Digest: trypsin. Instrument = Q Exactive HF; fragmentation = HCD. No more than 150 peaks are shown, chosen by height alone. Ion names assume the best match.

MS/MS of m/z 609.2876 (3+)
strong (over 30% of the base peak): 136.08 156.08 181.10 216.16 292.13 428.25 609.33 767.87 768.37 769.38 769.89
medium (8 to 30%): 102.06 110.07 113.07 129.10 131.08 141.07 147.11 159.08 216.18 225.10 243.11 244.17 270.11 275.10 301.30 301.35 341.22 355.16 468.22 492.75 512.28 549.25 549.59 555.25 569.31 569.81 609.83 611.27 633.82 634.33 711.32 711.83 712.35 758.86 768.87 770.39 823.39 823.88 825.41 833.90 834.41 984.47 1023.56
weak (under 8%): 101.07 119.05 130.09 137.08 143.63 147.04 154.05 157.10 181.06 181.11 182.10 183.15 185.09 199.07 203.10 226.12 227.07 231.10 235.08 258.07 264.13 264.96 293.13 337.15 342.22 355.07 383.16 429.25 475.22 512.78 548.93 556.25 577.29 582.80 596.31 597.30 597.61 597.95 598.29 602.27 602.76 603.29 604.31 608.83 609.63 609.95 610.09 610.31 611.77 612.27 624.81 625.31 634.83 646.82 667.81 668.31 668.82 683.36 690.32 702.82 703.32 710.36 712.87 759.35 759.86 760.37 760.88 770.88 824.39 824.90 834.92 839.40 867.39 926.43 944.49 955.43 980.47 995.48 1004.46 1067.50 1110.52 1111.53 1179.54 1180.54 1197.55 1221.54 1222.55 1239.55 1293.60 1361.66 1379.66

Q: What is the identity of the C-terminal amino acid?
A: It is histidine (H).

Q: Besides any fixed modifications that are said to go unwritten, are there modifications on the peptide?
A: No modifications to list.

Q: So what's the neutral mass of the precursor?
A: Subtract 1.00728 from the m/z and multiply the result by 3: 1824.841 Da.

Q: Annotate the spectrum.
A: 156.08 y1 +H, 243.11 y2 +S, 468.22 y4 +PQ, 555.25 y5 +S, 955.43 y8 +RED, 1221.54 y10 +HE, 611.27 y10(2+), 667.81 y11(2+) +I, 711.32 y12(2+) +S, 767.87 y13(2+) +L, 292.13 b2 +YQ, 225.10 y2-H2O, 602.27 y10-H2O(2+), 602.76 y10-NH3(2+), 702.82 y12-NH3(2+), 758.86 y13-H2O(2+), 823.39 y14-NH3(2+), 275.10 b2-NH3, 475.22 b4-NH3, 264.13 a2, 603.29 p-H2O(3+), 101.07 immonium Q, 102.06 immonium E, 110.07 immonium H, 136.08 immonium Y, 137.08 immonium Y isotope, 293.13 b2 isotope, 556.25 y5 isotope, 668.31 y11(2+) isotope, 668.82 y11(2+) 2nd isotope, 703.32 y12-NH3(2+) isotope, 759.35 y13-H2O(2+) isotope, 759.86 y13-H2O(2+) 2nd isotope, 768.37 y13(2+) isotope, 768.87 y13(2+) 2nd isotope, 1222.55 y10 isotope

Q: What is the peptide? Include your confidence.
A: YQLSIHEREDSPQSH (confidence 0.99)

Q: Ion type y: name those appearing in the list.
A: y1, y2, y4, y5, y8, y10, y11, y12 and y13.